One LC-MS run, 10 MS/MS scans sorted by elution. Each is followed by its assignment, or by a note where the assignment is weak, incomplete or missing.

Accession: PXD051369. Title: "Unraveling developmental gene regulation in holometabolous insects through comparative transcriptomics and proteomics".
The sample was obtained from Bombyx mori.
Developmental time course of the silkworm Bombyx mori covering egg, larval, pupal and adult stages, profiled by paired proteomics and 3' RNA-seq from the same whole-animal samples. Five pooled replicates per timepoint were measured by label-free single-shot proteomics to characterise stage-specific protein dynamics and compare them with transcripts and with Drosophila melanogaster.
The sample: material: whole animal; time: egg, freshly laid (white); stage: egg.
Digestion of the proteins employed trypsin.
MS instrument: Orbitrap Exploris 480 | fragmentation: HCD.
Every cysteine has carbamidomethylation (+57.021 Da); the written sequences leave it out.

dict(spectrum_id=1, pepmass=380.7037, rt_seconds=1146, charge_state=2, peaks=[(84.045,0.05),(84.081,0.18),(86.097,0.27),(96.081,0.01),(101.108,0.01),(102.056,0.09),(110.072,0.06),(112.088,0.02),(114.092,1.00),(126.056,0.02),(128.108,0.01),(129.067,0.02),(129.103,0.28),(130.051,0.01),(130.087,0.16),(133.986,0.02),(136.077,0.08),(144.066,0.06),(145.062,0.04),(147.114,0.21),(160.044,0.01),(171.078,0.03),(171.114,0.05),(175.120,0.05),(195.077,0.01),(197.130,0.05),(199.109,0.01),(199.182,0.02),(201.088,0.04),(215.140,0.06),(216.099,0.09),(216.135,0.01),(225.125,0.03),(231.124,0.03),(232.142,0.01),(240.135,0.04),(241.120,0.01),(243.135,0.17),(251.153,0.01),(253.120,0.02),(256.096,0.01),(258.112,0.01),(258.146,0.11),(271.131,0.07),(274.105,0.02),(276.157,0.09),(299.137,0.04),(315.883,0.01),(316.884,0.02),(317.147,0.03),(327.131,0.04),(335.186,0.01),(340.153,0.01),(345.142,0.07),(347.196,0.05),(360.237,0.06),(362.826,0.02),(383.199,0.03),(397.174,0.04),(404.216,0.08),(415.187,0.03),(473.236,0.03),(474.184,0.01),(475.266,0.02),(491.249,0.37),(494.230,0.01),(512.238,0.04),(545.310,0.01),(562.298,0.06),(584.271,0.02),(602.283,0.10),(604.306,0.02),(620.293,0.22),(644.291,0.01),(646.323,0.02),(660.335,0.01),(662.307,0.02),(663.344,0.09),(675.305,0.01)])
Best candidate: no reliable match

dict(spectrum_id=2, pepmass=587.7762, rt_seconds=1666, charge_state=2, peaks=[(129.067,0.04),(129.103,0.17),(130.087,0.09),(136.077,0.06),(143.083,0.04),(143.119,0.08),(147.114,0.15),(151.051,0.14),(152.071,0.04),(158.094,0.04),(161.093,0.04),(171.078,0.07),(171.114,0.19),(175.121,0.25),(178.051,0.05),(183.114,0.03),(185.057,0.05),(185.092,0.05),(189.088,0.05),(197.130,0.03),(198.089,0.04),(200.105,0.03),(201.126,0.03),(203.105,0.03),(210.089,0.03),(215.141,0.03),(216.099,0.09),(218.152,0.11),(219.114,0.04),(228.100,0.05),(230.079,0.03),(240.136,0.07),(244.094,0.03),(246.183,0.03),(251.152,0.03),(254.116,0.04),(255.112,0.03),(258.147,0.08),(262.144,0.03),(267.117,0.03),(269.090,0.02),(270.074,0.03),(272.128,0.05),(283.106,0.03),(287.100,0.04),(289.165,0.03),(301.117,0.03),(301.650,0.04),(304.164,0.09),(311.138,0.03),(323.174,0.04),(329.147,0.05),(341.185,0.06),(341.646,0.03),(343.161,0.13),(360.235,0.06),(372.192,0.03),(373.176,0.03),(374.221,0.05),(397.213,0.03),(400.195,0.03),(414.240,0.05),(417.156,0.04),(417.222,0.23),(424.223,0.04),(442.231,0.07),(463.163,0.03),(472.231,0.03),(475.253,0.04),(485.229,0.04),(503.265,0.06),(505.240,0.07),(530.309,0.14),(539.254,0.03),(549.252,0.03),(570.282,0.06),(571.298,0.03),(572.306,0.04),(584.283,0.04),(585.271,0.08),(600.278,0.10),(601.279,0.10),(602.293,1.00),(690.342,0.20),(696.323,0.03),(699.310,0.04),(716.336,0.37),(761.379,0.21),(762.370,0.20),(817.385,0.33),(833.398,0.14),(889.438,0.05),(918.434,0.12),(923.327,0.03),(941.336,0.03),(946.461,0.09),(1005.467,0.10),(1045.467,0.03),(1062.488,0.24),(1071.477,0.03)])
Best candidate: NNGQACIGANR 0.99
Chemical formula: C44H75N19O17S
Intensity explained: 16%
From protein: Succinate-semialdehyde dehydrogenase, mitochondrial (A0A8R1WP59)
Taxon: Bombyx mori
Assigned peaks:
- 175.121: y1 +R
- 289.165: y2 +N
- 417.222: y4 +GA
- 530.309: y5 +I
- 690.342: y6 +C
- 761.379: y7 +A
- 889.438: y8 +Q
- 946.461: y9 +G
- 158.094: y1-NH3
- 400.195: y4-NH3
- 269.090: b3-NH3
Probable co-eluting peptide: LGSTTNPSNER, charge 2, m/z 588.29; its peaks: b2 171.114, b3 258.147, y2 304.164, y4 505.240, y5 602.293, y6 716.336, y7 817.385, y8 918.434, y9 1005.467, y10 1062.488

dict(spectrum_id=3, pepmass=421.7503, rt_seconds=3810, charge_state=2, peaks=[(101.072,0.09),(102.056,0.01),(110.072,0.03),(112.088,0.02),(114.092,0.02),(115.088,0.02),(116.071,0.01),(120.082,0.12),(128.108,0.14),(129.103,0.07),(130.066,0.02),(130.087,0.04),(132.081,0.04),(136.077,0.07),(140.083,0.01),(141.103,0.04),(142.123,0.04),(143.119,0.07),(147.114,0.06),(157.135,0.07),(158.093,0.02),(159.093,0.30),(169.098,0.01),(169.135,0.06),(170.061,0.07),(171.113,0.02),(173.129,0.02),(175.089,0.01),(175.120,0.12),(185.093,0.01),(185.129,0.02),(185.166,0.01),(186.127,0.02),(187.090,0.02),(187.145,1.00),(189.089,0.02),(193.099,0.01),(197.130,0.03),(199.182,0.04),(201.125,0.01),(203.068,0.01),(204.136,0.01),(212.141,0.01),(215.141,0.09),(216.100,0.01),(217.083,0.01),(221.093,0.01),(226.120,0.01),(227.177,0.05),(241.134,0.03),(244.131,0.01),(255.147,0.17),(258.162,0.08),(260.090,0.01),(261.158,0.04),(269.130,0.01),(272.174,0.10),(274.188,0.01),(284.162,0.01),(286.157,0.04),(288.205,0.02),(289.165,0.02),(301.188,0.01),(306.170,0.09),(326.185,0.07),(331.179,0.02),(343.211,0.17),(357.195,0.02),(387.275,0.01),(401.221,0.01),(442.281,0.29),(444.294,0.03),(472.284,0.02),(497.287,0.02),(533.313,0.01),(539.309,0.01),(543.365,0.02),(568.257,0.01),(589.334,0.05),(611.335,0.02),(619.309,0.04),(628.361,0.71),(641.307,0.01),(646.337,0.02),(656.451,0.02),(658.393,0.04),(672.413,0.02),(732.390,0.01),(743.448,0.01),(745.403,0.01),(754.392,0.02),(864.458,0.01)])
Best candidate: TIWVAPR 0.85; or something else 0.15
Chemical formula: C40H63N11O9
Intensity explained: 65%
Assigned peaks:
- 175.120: y1 +R
- 272.174: y2 +P
- 343.211: y3 +A
- 442.281: y4 +V
- 628.361: y5 +W
- 215.141: b2 +TI
- 401.221: b3 +W
- 158.093: y1-NH3
- 255.147: y2-NH3
- 326.185: y3-NH3
- 611.335: y5-NH3
- 306.170: y5-NH3²⁺
- 197.130: b2-H2O
- 187.145: a2
- 141.103: int(AP-CO)
- 143.119: int(VA-CO)
- 169.098: int(AP)
- 171.113: int(VA)
- 258.162: int(WV-CO)
- 286.157: int(WV)
- 357.195: int(WVA)
- 112.088: immonium R-NH3
- 159.093: immonium W

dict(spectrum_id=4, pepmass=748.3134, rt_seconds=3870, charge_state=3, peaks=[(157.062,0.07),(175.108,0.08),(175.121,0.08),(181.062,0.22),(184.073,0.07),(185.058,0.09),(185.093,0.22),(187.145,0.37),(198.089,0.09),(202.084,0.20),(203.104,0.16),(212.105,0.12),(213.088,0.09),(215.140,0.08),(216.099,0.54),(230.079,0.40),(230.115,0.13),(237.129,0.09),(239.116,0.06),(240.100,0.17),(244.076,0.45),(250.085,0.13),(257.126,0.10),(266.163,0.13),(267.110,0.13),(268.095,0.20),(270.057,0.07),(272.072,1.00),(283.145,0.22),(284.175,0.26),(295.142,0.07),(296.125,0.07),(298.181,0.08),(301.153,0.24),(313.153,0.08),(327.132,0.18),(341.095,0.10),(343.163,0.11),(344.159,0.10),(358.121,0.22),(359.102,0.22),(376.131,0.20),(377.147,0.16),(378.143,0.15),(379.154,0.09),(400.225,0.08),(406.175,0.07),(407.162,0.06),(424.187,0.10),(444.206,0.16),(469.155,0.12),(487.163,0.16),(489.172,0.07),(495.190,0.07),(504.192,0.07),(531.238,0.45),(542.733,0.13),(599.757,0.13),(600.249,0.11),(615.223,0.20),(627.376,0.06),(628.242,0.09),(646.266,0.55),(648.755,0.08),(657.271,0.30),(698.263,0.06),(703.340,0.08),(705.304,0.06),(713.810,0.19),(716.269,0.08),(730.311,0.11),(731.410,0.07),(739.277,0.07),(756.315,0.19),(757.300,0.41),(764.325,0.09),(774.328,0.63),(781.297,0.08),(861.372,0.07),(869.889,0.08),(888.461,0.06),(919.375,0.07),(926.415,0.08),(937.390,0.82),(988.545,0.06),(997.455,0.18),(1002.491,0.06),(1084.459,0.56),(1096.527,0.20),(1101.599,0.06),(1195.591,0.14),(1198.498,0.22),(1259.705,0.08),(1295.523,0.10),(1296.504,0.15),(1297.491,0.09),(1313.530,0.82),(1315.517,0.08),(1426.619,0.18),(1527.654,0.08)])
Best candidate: no peptide assigned

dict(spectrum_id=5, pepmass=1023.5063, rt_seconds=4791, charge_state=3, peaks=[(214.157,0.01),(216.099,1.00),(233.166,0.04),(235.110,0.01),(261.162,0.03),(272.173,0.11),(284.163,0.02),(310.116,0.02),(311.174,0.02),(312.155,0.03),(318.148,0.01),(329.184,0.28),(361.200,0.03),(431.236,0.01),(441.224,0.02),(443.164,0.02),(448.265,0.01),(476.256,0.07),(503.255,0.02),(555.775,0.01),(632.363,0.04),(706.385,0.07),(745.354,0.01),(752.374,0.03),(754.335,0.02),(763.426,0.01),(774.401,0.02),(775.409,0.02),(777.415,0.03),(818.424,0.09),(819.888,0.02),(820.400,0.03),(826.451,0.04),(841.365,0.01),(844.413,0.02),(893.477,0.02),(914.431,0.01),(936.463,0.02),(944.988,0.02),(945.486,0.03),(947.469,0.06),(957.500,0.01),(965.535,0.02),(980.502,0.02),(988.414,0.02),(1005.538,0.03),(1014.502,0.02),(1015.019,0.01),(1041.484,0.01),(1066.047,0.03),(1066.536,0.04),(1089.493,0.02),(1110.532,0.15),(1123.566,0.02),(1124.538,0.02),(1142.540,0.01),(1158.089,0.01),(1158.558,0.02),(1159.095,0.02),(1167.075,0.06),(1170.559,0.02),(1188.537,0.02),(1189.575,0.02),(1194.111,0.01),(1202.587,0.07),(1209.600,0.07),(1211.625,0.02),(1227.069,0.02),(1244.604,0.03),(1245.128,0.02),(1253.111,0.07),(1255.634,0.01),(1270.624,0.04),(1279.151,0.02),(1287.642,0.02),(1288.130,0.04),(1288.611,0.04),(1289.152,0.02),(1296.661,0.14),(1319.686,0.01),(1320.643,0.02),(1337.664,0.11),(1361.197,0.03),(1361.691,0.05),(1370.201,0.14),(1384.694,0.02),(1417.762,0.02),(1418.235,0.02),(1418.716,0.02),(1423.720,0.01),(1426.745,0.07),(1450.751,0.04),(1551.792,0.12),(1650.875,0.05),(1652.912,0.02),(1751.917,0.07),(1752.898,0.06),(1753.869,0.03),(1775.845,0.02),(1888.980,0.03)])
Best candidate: unidentified

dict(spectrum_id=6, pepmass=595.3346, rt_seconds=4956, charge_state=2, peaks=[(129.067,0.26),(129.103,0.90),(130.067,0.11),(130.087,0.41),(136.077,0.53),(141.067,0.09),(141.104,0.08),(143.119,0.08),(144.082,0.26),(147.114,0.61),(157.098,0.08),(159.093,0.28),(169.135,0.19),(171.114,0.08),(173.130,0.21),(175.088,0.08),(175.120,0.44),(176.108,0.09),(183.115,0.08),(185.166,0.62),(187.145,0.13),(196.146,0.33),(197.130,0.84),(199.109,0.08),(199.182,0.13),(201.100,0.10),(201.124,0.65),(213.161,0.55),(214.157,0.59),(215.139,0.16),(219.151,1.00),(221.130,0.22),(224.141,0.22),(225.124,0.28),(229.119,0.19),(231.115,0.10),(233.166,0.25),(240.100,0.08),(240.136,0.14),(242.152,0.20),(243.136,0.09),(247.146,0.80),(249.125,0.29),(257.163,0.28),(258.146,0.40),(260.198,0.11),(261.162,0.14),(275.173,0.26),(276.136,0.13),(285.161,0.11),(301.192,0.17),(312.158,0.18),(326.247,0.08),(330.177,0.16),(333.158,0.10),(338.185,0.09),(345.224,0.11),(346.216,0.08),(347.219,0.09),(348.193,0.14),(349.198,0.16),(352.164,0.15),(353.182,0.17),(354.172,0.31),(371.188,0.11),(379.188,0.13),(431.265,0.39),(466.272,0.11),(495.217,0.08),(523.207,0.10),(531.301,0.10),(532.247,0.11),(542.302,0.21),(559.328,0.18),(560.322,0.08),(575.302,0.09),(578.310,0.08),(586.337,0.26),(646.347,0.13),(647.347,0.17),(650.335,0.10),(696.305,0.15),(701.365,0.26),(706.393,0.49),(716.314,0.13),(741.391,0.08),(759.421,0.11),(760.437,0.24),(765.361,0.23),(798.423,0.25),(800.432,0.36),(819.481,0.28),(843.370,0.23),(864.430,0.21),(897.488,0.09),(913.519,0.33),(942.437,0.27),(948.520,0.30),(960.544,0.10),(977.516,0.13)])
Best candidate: QLELFQGVQK 0.99
Chemical formula: C54H88N14O16
Intensity explained: 33%
From protein: Probable prefoldin subunit 6 (692882, Q2F5Z8)
Taxon: Bombyx mori
Assigned peaks:
- 147.114: y1 +K
- 275.173: y2 +Q
- 431.265: y4 +GV
- 559.328: y5 +Q
- 706.393: y6 +F
- 819.481: y7 +L
- 948.520: y8 +E
- 531.301: y9²⁺ +L
- 242.152: b2 +QL
- 371.188: b3 +E
- 759.421: b6 +LFQ
- 129.103: y1-H2O
- 130.087: y1-NH3
- 257.163: y2-H2O
- 258.146: y2-NH3
- 542.302: y5-NH3
- 224.141: b2-H2O
- 225.124: b2-NH3
- 353.182: b3-H2O
- 354.172: b3-NH3
- 466.272: b4-H2O
- 741.391: b6-H2O
- 798.423: b7-H2O
- 897.488: b8-H2O
- 214.157: a2
- 586.337: precursor-H2O²⁺
- 333.158: int(FQG)

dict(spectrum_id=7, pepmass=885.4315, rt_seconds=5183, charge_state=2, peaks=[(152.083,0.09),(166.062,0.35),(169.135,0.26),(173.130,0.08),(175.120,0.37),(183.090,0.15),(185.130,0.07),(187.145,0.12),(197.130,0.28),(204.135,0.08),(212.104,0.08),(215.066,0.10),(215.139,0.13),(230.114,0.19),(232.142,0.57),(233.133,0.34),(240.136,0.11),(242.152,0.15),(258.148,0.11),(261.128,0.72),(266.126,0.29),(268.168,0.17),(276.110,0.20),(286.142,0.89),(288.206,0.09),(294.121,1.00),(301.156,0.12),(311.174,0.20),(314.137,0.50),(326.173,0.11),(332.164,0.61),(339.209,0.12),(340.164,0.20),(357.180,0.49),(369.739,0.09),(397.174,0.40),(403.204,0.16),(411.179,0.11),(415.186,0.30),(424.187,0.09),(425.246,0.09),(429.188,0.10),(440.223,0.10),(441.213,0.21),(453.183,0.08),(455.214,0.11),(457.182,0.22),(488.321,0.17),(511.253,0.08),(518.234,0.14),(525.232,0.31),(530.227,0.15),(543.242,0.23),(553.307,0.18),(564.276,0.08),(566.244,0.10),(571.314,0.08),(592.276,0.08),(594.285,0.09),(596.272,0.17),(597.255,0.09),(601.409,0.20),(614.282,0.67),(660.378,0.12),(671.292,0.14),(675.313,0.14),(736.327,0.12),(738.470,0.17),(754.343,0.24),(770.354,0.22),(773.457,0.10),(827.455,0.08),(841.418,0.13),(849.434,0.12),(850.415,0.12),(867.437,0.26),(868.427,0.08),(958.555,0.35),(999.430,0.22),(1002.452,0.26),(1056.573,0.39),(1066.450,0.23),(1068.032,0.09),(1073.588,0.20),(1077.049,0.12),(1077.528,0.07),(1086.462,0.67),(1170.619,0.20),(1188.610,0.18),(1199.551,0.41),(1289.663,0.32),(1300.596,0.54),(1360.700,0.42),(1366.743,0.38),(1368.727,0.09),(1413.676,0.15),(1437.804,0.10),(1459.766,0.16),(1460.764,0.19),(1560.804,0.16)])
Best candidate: no peptide assigned

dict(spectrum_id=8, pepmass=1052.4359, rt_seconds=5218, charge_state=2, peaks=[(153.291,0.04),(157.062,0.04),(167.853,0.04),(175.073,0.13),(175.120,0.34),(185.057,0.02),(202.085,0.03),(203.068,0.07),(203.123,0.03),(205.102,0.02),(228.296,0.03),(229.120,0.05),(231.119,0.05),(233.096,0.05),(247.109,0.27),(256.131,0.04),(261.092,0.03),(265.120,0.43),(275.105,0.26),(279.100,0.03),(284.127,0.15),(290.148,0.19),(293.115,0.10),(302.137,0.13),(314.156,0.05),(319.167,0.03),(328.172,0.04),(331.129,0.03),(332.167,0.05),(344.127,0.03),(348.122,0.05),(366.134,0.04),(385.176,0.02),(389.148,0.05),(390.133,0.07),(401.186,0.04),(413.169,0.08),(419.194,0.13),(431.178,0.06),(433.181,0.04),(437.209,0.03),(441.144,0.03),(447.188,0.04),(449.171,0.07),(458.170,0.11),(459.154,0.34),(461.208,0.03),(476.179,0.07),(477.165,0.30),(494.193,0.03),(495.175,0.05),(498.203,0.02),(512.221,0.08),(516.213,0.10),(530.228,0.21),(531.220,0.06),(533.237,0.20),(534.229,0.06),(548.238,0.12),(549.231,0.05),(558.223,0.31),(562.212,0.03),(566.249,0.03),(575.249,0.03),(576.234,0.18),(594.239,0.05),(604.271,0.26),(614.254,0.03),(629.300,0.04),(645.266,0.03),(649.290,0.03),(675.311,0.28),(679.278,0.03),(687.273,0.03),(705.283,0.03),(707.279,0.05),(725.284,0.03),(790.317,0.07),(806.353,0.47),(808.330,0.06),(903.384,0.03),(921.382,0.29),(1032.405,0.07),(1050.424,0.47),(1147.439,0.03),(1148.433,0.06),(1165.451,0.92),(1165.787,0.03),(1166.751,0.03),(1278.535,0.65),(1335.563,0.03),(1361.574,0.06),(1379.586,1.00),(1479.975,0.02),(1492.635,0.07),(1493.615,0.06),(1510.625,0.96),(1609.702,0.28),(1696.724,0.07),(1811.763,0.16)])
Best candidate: no peptide assigned

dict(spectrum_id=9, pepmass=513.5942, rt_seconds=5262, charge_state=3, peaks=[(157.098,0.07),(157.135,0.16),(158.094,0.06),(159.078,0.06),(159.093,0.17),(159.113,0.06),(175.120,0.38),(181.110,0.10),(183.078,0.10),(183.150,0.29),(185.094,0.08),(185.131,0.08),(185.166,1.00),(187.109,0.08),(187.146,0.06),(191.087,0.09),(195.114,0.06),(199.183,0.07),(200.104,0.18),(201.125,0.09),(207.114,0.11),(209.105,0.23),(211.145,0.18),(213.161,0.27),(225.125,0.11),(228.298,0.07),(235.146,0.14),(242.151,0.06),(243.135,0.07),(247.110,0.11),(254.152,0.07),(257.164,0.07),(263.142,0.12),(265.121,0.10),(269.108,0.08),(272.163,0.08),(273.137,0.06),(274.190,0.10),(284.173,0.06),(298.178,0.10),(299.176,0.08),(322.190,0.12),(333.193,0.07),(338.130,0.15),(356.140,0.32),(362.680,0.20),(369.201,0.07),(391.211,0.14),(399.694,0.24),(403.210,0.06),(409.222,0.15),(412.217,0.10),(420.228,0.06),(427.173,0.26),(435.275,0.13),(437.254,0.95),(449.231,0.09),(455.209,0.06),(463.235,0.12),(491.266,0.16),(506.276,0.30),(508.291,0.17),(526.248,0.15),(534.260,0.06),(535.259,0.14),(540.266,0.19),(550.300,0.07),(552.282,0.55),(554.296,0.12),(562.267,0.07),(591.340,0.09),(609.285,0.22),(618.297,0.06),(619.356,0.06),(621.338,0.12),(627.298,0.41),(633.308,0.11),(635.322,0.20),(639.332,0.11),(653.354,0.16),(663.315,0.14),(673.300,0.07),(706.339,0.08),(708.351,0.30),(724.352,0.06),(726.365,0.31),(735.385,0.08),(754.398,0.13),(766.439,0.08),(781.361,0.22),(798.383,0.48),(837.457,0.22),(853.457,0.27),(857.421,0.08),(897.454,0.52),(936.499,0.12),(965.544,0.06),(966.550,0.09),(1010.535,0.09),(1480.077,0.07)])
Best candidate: YEM[Oxidation]KRGHGELFR 0.55; or something else 0.45
Assigned peaks:
- 175.120: y1 +R
- 322.190: y2 +F
- 435.275: y3 +L
- 621.338: y5 +GE
- 724.352: b5
- 362.680: b5²⁺
- 781.361: b6 +G
- 609.285: b10²⁺
- 158.094: y1-NH3
- 798.383: y7-NH3
- 399.694: y7-NH3²⁺
- 706.339: b5-H2O
- 265.121: a2

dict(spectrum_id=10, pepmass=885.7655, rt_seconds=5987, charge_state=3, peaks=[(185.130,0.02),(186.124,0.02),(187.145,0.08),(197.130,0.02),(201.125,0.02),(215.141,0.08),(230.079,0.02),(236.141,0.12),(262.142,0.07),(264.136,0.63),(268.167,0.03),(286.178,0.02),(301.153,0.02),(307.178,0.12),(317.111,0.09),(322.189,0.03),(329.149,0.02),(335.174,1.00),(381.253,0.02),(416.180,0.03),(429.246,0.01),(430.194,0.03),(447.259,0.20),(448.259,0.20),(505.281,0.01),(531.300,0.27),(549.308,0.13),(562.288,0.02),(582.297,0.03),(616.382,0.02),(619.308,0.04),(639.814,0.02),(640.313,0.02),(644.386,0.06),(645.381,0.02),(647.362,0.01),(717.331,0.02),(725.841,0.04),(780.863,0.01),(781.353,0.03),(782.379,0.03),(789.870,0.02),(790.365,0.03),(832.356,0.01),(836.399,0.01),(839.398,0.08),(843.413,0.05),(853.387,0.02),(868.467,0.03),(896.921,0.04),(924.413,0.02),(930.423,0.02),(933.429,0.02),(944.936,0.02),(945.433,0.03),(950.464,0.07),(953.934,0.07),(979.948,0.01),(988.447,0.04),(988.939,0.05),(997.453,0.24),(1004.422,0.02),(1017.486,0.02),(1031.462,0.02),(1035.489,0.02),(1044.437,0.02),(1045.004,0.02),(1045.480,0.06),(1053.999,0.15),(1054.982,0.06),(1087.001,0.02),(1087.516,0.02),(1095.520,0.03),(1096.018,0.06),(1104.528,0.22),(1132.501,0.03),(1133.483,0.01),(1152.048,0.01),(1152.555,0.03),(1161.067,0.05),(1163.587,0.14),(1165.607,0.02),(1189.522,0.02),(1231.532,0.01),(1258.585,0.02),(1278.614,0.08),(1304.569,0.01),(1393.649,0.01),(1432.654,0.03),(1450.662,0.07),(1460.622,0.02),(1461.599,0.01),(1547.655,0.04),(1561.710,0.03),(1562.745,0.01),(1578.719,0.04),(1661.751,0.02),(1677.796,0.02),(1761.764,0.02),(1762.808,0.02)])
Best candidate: unidentified